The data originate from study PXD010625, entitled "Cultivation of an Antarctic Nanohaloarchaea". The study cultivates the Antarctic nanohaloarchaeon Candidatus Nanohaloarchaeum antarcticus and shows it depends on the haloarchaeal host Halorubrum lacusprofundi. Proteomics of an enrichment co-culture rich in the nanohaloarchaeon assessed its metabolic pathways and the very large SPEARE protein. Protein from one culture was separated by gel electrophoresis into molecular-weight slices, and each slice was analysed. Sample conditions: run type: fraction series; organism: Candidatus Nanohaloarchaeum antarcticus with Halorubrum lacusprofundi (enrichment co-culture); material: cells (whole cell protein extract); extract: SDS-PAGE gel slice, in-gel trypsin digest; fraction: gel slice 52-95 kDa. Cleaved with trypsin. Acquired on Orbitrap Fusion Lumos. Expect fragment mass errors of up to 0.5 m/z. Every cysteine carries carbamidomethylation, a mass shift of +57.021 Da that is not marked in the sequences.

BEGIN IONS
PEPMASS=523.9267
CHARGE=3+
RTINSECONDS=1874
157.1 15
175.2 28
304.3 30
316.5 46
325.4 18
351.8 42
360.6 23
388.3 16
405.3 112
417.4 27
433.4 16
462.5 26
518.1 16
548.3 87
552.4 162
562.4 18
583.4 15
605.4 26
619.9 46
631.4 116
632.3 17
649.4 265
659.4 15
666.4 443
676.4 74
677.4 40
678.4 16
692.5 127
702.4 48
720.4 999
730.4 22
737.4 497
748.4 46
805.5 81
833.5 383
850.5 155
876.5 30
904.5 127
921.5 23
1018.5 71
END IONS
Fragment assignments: y1+ +R at 175.2; y3+ +TE at 405.3; y4+ +F at 552.4; y5+ +N at 666.4; y6+ +A at 737.4; y7+ +L at 850.5; y8+ +A at 921.5; b3+ +RFE at 433.4; b4+ +D at 548.3; b5+ +T at 649.4; b6+ +A at 720.4; b7+ +L at 833.5; b8+ +A at 904.5; b9+ +N at 1018.5; b5-H2O+ at 631.4; b6-H2O+ at 702.4; b6-H2O++ at 351.8; a7+ at 805.5; b5-H2O+ iso1 at 632.3
Interpretation: RFEDTALANFTER (prob. 99%)
Calculated monoisotopic mass: 1568.7583 Da
Precursor mass error: -0.0 ppm
Bond coverage: 9 of 12
Order not fixed by the main ion series: R1-E3, T11-E12